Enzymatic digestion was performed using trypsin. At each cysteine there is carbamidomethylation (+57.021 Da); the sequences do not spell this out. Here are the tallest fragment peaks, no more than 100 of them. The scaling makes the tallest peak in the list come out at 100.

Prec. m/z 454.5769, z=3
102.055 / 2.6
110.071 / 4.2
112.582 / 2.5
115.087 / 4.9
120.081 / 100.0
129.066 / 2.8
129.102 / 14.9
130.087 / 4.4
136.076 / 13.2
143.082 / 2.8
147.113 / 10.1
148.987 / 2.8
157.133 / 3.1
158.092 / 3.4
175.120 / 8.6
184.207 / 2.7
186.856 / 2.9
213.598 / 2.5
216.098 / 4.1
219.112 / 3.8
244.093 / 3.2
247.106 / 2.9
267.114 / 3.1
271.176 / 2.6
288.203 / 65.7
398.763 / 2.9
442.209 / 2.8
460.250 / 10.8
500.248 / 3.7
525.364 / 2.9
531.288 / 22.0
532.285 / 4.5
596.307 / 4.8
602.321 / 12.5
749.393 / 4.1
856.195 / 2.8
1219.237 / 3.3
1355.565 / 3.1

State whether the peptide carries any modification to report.
No modification to report.

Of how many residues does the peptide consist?
Its length is 13 residues.

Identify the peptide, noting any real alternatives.
TNVQGLFAAGDIR
ID confidence: 99%

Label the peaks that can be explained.
internal-AA-28 (115.087); imm. F (120.081); internal-AG (129.066); internal-AA (143.082); y1-17 (158.092); y1 (175.120); b2 (216.098); internal-FA (219.112); internal-AGD (244.093); y2-17 (271.176); y2 (288.203); y4 (460.250); b5 (500.248); y5 (531.288); b6-17 (596.307); y6 (602.321); y7 (749.393)

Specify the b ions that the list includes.
b2 and b5.

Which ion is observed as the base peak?
The annotation at m/z 120.081 is imm. F, which stands for the immonium ion of phenylalanine.

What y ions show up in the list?
y1, y2, y4, y5, y6 and y7.

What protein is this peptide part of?
Thioredoxin reductase (trxB, P56431, Helicobacter pylori), residues 271 to 283.